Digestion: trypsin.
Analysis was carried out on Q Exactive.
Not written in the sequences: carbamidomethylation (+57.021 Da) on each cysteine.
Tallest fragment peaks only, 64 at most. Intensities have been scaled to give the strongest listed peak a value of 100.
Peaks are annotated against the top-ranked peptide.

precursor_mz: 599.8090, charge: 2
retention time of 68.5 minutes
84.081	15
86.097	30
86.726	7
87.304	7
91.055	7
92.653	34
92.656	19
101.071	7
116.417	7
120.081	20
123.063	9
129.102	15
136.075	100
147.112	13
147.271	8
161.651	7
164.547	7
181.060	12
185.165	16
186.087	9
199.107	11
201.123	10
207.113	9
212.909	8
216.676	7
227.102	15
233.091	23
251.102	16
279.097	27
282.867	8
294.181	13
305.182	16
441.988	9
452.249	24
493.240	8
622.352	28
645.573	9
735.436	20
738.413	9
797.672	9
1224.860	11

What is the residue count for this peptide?
It contains 11 residues.

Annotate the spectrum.
mz,ion
84.08,immonium K-NH3
86.10,immonium L/I
101.07,immonium Q
120.08,immonium F
129.10,y1-H2O
136.08,immonium Y
147.11,y1
186.09,internal GQ
251.10,a2
279.10,b2
305.18,y3
452.25,y4
622.35,y6
735.44,y7

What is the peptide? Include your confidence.
YDGQIAVFGTK
ID confidence: very strong, 99%

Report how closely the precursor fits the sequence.
A theoretical m/z of 599.8088 puts the error at +0.4 ppm.

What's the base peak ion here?
The peak at m/z 136.075 belongs to immonium Y, i.e. the immonium ion of tyrosine.